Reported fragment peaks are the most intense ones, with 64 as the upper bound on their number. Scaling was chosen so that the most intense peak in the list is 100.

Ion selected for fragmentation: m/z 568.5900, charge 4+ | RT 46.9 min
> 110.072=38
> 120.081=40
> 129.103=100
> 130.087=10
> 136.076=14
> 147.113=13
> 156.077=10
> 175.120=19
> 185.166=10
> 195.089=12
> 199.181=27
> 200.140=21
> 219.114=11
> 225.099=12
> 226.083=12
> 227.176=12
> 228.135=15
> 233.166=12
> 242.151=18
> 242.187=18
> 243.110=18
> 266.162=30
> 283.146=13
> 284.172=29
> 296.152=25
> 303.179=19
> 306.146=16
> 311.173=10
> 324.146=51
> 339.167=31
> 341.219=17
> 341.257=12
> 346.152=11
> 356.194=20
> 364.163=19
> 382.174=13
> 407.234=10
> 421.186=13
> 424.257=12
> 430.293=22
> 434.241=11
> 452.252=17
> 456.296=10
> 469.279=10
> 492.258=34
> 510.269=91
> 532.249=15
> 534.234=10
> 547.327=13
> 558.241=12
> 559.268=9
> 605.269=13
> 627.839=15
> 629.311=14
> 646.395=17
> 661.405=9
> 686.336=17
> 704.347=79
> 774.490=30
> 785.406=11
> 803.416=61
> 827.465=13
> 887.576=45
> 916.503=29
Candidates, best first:
- LKVKSAFLLQNLLVGHPEHK [high]
Molecular formula: C106H175N29O26 | Precursor mass error: +2.0 ppm | Backbone bonds with an ion: 10 of 19 | Stretches of unproven order: L1-K2, K4-F7, L9-L12, G15-H16, P17-E18
Peak annotations:
Imm-H 110.072
Imm-F 120.081
y1-H2O 129.103
y1-NH3 130.087
y1 147.113
internal GH 195.089
internal LL-CO 199.181
internal NL-CO 200.140
internal AF 219.114
internal LL 227.176
internal NL 228.135
internal LQ 242.151
b2 242.187
internal QN 243.110
y2-H2O 266.162
y2 284.172
internal SAF 306.146
internal NLL 341.219
b3 341.257
internal HPE-H2O 346.152
internal LQN 356.194
internal HPE 364.163
internal GHPE 421.186
internal KSAF 434.241
internal LLQN 469.279
y4-H2O 492.258
y4 510.269
y11-NH3²⁺ 627.839
y5-H2O 629.311
y6-H2O 686.336
y6 704.347
b7 774.490
y7-H2O 785.406
y7 803.416
b8 887.576
y8 916.503

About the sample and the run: Sample organism: Homo sapiens. The peptides come from proteins digested with trypsin. These are HCD spectra.